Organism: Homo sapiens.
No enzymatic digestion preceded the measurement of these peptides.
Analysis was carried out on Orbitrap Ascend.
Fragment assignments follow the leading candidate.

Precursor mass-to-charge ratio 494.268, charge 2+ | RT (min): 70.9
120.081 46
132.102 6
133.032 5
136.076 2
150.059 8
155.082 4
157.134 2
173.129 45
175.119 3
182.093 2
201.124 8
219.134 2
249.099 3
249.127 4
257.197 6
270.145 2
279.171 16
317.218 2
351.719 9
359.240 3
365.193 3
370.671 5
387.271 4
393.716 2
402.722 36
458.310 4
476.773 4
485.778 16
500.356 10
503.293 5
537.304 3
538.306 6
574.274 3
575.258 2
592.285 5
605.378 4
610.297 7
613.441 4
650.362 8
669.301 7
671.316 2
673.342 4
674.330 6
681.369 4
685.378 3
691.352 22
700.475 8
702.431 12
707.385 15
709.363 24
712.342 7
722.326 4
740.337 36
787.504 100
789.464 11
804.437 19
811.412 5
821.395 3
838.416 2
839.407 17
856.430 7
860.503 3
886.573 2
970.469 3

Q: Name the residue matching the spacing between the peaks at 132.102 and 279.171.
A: Between the peaks lies a gap of 147.069, matching phenylalanine (F), for which the residue mass is 147.068.

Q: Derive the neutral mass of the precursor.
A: 986.521 Da, calculated as (m/z − 1.00728) × 2.

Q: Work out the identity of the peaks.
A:
y1: 132.102
y2: 279.171
b3: 365.193
b6: 610.297
b7: 709.363
b8: 856.430
b2-NH3: 249.099
b6-H2O: 592.285
b7-H2O: 691.352
b8-H2O: 838.416
b8-NH3: 839.407
a7: 681.369
imm(F): 120.081

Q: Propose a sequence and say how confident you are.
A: QHVGTSVFL (confidence 0.99)
Apparently also in the isolation window: TVSSLIIVR (2+), giving y1 175.119, b2 201.124, y3 387.271, y4 500.356, y5 613.441, y6 700.475, y7 787.504, y8 886.573